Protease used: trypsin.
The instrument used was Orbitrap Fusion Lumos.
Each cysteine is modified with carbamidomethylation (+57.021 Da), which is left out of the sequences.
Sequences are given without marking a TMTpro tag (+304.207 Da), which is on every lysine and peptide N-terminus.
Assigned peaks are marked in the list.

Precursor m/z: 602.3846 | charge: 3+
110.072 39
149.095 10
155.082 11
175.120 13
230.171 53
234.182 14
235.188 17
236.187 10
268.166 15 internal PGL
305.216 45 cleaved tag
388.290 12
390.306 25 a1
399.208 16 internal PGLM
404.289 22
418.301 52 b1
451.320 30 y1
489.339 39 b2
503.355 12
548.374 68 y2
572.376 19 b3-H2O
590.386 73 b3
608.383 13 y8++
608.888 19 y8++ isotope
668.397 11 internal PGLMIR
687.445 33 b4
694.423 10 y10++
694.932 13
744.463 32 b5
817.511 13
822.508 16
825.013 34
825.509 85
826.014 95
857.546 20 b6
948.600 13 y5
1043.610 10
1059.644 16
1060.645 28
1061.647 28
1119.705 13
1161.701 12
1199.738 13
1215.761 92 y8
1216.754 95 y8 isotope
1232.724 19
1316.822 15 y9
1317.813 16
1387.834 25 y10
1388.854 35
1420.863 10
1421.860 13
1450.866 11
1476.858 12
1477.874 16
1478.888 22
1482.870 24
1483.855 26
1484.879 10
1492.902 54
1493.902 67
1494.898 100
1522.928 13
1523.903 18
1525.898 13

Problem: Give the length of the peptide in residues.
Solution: 11 amino acid residues.

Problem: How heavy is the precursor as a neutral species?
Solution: By the relation M = (m/z − 1.00728) × 3, M is 1804.132 Da.

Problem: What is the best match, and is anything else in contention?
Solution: LATPGLMIRPK - 0.99

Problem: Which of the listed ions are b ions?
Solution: b1, b2, b3, b4, b5 and b6.

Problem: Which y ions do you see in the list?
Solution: y1, y2, y5, y8, y9 and y10.